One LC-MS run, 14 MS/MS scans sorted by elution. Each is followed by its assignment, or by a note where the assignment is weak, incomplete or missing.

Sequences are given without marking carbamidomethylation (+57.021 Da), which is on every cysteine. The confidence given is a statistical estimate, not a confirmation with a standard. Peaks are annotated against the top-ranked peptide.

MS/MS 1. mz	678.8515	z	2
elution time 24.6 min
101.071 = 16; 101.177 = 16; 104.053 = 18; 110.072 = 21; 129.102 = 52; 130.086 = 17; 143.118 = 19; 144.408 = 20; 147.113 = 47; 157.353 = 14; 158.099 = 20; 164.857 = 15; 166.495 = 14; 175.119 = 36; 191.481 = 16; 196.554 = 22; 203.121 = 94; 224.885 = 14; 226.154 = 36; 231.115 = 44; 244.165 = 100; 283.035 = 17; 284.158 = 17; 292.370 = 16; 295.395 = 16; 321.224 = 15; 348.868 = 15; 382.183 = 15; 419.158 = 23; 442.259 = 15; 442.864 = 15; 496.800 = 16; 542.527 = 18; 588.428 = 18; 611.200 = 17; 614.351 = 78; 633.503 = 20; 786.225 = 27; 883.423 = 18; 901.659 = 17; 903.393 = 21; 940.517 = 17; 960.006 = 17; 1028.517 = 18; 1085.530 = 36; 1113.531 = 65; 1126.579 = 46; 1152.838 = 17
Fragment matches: y1 (147.113) | y2 (244.165) | y8 (940.517) | y10 (1126.579) | b2 (231.115) | b8 (903.393) | b10 (1113.531) | y1-H2O (129.102) | y1-NH3 (130.086) | y2-H2O (226.154) | a2 (203.121) | a10 (1085.530) | imm Q (101.071) | imm M (104.053)
Likeliest peptide: MVADDSRQPLPK
Probability: 0.90
Runners-up: none found
Chemical formula: C57H97N17O19S
Monoisotopic mass: 1355.6867 Da
Matched intensity: 47%

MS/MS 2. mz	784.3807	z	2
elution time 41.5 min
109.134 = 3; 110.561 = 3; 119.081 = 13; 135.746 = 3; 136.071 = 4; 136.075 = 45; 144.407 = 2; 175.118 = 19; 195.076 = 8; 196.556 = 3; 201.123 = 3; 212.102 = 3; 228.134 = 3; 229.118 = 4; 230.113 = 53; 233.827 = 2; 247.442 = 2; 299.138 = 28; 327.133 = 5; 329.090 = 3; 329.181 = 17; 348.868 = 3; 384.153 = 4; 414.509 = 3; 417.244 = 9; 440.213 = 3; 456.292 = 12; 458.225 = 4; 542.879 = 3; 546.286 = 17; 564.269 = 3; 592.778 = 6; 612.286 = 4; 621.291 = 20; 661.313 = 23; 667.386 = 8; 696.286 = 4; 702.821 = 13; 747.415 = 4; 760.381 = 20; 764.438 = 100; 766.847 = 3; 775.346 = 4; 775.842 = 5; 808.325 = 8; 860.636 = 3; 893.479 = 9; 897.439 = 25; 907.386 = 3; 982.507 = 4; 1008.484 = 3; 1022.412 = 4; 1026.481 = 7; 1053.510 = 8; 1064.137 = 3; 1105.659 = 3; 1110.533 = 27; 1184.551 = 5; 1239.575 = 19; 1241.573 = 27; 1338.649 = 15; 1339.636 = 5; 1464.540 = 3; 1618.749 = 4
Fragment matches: y1 (175.118) | y4 (456.292) | y6 (667.386) | y7 (764.438) | y8 (893.479) | y9 (1053.510) | y10 (1110.533) | y11 (1239.575) | y12 (1338.649) | b2 (230.113) | b3 (329.181) | b4 (458.225) | y7-NH3 (747.415) | y12-NH3²⁺ (661.313) | b2-H2O (212.102) | b4-H2O (440.213) | int VE-CO (201.123) | int QV (228.134) | int VE (229.118)
Likeliest peptide: TQVEGCEPPNPAIR
Probability: 0.99
Runners-up: none found
Chemical formula: C65H106N20O23S
Monoisotopic mass: 1566.7460 Da
Matched intensity: 49%
Another precursor seems to contribute: YYGGTEHVDELER [z=2] - b2 (327.133) | b3 (384.153) | y3 (417.244) | y4 (546.286) | y6 (760.381) | b7 (808.325) | y7 (897.439) | b8 (907.386) | b9 (1022.412) | y8 (1026.481) | y10 (1184.551) | y11 (1241.573)

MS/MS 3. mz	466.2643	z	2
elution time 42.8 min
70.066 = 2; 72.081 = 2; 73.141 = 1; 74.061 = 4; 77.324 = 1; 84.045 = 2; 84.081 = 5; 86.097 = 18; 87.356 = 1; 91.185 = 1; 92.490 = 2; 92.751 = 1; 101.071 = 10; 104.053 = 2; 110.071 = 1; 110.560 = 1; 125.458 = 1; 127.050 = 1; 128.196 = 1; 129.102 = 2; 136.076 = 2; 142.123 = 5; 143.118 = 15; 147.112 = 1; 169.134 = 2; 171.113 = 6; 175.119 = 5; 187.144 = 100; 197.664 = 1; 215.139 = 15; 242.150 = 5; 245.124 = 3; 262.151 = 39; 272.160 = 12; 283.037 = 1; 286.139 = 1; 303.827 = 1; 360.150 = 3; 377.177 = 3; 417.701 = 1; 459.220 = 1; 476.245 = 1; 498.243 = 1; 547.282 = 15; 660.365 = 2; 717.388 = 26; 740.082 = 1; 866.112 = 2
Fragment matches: y1 (175.119) | y2 (262.151) | y3 (377.177) | y4 (476.245) | y5 (547.282) | y6 (660.365) | y7 (717.388) | b2 (215.139) | b3 (272.160) | y2-NH3 (245.124) | y3-NH3 (360.150) | y4-NH3 (459.220) | a1 (74.061) | a2 (187.144) | int IG-CO (143.118) | int IG (171.113) | int GIA (242.150) | int AVD (286.139) | imm V (72.081) | imm L/I (86.097)
Likeliest peptide: TIGIAVDSR
Probability: 0.99
Runners-up: none found
Chemical formula: C39H70N12O14
Monoisotopic mass: 930.5134 Da
Matched intensity: 83%

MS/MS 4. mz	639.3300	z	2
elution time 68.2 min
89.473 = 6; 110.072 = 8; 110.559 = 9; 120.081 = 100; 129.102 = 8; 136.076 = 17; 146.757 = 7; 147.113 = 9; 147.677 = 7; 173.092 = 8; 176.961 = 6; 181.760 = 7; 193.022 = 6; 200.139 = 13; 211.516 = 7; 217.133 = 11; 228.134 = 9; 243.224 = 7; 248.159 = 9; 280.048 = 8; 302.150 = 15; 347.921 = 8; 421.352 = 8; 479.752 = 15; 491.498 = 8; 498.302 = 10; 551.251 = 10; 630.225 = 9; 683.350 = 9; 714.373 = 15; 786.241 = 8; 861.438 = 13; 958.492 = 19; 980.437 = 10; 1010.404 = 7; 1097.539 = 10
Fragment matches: y1 (147.113) | y2 (248.159) | y4 (498.302) | y6 (714.373) | y7 (861.438) | y8 (958.492) | y8²⁺ (479.752) | b2 (173.092) | y1-H2O (129.102) | b3-H2O (302.150) | imm H (110.072) | imm F (120.081)
Likeliest peptide: ATFPFSEHLTK
Probability: 0.99
Runners-up: none found
Chemical formula: C60H88N14O17
Monoisotopic mass: 1276.6452 Da
Matched intensity: 53%

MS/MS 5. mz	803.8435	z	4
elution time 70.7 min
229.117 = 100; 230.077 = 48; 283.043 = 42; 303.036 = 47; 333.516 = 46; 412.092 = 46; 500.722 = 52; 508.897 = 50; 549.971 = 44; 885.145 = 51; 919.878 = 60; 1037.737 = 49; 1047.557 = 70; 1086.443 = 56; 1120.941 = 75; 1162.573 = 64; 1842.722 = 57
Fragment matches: y8 (1086.443) | y14²⁺ (919.878) | y18²⁺ (1120.941) | b2 (229.117) | int GGD (230.077)
Likeliest peptide: VEIGGDAQTTDGTEPSHMHYENDENYFR
Probability: 0.60
Runners-up: none found

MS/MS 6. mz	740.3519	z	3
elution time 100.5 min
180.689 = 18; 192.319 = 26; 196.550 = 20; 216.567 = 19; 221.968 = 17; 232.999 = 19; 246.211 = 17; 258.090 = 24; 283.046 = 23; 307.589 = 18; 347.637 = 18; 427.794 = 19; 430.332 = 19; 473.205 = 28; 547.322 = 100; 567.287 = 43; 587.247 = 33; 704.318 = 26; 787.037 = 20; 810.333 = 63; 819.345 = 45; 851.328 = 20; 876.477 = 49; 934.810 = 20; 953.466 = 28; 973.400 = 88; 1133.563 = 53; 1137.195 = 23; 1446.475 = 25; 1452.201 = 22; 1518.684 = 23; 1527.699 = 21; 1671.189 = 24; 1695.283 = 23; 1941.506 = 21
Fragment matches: y5 (547.322) | y8 (876.477) | y10 (1133.563) | y10²⁺ (567.287) | b7 (810.333) | b8 (973.400) | int PCTLD (587.247)
Likeliest peptide: TVNDHENYIPCTLDPVFGK
Probability: 0.90
Runners-up: none found
Chemical formula: C98H147N25O32S
Monoisotopic mass: 2218.0365 Da
Matched intensity: 41%

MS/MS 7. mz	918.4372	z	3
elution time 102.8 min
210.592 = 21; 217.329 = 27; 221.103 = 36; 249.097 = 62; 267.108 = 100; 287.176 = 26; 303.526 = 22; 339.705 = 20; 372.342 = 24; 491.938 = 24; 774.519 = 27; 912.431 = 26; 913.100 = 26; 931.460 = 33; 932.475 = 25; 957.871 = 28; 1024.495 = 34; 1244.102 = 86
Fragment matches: y4²⁺ (287.176) | y15²⁺ (931.460) | y17²⁺ (1024.495) | y21²⁺ (1244.102) | b2 (267.108) | b2-H2O (249.097) | prec-H2O³⁺ (912.431)
Likeliest peptide: EHPDVQGEPIEDLYETVNDREIR
Probability: 0.60
Runners-up: none found

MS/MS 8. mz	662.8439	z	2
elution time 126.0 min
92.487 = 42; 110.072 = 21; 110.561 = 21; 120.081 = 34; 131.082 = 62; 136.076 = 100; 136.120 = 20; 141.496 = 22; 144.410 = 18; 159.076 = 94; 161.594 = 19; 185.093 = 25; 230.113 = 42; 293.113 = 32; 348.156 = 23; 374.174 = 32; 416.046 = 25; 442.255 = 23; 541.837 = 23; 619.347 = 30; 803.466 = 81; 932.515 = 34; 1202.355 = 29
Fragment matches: y5 (619.347) | y7 (803.466) | y8 (932.515) | b2 (159.076) | b3 (230.113) | a2 (131.082) | int YE (293.113) | int LME (374.174) | imm Y (136.076)
Likeliest peptide: SAAYEALMEIVK
Probability: 0.90
Runners-up: none found
Chemical formula: C59H97N13O19S
Monoisotopic mass: 1323.6744 Da
Matched intensity: 59%

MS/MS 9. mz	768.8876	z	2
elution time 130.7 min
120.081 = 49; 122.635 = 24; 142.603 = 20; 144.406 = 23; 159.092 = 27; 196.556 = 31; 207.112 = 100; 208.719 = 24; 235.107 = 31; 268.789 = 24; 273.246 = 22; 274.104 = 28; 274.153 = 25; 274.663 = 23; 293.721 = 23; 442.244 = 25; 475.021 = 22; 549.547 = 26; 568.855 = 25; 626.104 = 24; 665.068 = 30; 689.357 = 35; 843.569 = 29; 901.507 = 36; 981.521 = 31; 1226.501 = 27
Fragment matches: y5 (689.357) | y7 (901.507) | b2 (235.107) | a2 (207.112) | int SGE (274.104) | imm F (120.081) | imm W (159.092)
Likeliest peptide: SFSGEQLVDWLQK
Probability: 0.90
Runners-up: none found
Chemical formula: C70H105N17O22
Monoisotopic mass: 1535.7620 Da
Matched intensity: 39%

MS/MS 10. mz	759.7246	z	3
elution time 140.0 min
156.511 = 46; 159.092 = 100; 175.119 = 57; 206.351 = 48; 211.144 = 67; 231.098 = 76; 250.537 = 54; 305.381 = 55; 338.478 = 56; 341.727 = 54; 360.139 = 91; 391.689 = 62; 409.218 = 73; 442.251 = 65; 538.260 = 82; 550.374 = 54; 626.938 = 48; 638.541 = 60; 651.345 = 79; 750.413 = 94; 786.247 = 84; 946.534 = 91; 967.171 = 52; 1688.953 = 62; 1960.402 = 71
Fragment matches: y1 (175.119) | y3 (409.218) | y4 (538.260) | y5 (651.345) | y6 (750.413) | b2 (231.098) | b3 (360.139)
Likeliest peptide: TEEVTIPSTELAQQVIEYAR
Probability: 0.90
Runners-up: none found
Chemical formula: C99H161N25O36
Monoisotopic mass: 2276.1536 Da
Matched intensity: 33%

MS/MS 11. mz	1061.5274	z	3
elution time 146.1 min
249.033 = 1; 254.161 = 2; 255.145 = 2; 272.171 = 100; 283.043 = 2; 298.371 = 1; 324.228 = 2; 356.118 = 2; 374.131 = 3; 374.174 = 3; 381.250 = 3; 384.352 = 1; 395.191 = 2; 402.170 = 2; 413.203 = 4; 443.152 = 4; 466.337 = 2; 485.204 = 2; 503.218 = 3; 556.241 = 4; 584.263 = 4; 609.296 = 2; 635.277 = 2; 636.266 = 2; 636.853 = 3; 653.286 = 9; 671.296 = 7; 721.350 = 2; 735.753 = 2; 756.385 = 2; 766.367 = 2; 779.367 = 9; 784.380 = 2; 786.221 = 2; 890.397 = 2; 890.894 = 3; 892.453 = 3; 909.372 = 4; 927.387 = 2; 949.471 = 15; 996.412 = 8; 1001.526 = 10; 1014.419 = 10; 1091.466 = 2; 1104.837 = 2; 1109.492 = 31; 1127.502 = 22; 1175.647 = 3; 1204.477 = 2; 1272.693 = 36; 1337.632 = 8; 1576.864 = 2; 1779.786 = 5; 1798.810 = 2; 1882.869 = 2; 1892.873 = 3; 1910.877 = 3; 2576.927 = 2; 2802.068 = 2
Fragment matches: y2 (272.171) | y7 (779.367) | y8 (892.453) | y9 (949.471) | y11 (1175.647) | y12 (1272.693) | y12²⁺ (636.853) | b3 (402.170) | b4 (503.218) | b8 (927.387) | b9 (1014.419) | b10 (1127.502) | b12 (1337.632) | b18 (1910.877) | y2-H2O (254.161) | y2-NH3 (255.145) | b4-H2O (485.204) | b5-H2O (556.241) | b8-H2O (909.372) | b9-H2O (996.412) | b10-H2O (1109.492) | b17-H2O (1779.786) | b17-H2O²⁺ (890.397) | b17-NH3²⁺ (890.894) | b18-H2O (1892.873) | a3 (374.174) | int IPL (324.228) | int SDGN (374.131) | int PLIG (381.250) | int PLSD (413.203) | int PLSDGN (584.263)
Likeliest peptide: (+42.01)-MDLTAESHSIPLSDGNSIPLIGLGTYADPR
Probability: 0.90
Runners-up: none found
Chemical formula: C138H220N36O48S
Monoisotopic mass: 3181.5601 Da
Matched intensity: 80%

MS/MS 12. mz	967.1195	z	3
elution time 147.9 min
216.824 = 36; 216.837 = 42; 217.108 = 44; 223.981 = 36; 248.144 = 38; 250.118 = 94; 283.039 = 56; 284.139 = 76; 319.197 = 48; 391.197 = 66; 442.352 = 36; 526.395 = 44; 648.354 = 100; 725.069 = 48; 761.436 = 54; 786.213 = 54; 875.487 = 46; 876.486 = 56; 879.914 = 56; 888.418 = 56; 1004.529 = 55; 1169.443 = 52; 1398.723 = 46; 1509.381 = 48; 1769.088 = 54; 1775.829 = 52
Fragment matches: y3 (319.197) | y6 (648.354) | y7 (761.436) | y8 (875.487) | y9 (1004.529) | y16 (1775.829) | y16²⁺ (888.418) | b3 (391.197) | y16-NH3²⁺ (879.914) | a2 (250.118) | int PW (284.139)
Likeliest peptide: NYLDWLTSMPWGTNSEENLSLETAK
Probability: 0.90
Runners-up: none found
Chemical formula: C128H191N31O44S
Monoisotopic mass: 2898.3382 Da
Matched intensity: 50%

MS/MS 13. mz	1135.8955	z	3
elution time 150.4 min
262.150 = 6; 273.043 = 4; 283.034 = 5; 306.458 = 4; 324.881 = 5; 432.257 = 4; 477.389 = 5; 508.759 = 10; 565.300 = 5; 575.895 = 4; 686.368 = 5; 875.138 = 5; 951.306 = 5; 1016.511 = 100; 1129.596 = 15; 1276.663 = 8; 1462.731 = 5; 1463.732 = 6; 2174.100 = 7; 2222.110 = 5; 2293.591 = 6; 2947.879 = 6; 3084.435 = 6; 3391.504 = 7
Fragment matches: y2 (262.150) | y4 (432.257) | y10 (1016.511) | y10²⁺ (508.759) | y11 (1129.596) | y11²⁺ (565.300) | y12 (1276.663) | y13 (1462.731) | b6 (686.368) | y13+i (1463.732)
Likeliest peptide: VMGVWIALEDATVNNGCLWFIPGTQNSGISR
Probability: 0.60
Runners-up: none found

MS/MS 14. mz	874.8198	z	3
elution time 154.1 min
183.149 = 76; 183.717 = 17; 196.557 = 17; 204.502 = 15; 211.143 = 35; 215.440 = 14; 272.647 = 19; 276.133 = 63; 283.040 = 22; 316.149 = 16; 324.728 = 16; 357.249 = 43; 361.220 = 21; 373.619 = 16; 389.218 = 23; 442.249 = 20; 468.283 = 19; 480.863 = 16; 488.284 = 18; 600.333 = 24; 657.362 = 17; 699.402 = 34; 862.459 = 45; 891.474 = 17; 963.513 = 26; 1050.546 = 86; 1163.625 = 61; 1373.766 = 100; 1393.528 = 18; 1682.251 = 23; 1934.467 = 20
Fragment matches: y3 (357.249) | y5 (600.333) | y6 (699.402) | y7 (862.459) | y8 (963.513) | y9 (1050.546) | y10 (1163.625) | y12 (1373.766) | b3 (276.133) | b4 (389.218) | b5 (488.284) | y4-H2O (468.283) | a4 (361.220) | int LP-CO (183.149) | int LP (211.143)
Likeliest peptide: GAFLVSGIYDLLPILSTYVNEPLK
Probability: 0.90
Runners-up: none found
Chemical formula: C125H196N26O35
Monoisotopic mass: 2621.4356 Da
Matched intensity: 70%

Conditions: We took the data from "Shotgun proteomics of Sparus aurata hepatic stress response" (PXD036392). Organism(s): Sparus aurata. Sample conditions: material: liver; trial: net handling; time: 45 days. The peptides result from digestion with trypsin. The instrument was Q Exactive.